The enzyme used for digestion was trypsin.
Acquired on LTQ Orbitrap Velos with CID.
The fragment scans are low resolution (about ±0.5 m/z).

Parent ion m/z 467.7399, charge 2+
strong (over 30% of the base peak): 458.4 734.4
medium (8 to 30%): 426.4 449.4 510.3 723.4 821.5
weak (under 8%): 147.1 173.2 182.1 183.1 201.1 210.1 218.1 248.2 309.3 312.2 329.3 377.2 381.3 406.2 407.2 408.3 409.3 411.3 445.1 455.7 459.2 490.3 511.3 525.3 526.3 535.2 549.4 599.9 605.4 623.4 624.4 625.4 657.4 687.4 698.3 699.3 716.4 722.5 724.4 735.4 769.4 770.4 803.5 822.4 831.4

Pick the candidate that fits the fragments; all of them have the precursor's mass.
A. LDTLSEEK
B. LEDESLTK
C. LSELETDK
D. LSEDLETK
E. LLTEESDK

D, namely LSEDLETK. Matches (b and y ions) = 4 for A, 5 for B, 6 for C, 11 for D and 3 for E.

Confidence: 99%
Annotated peaks: y1 = 147.1; a2 = 173.2; b2 = 201.1; y2 = 248.2; b3-H2O = 312.2; y3 = 377.2; precursor-H2O++ = 458.4; y5 = 605.4; b6 = 687.4; y6 = 734.4; y6 isotope = 735.4; y7 = 821.5; y7 isotope = 822.4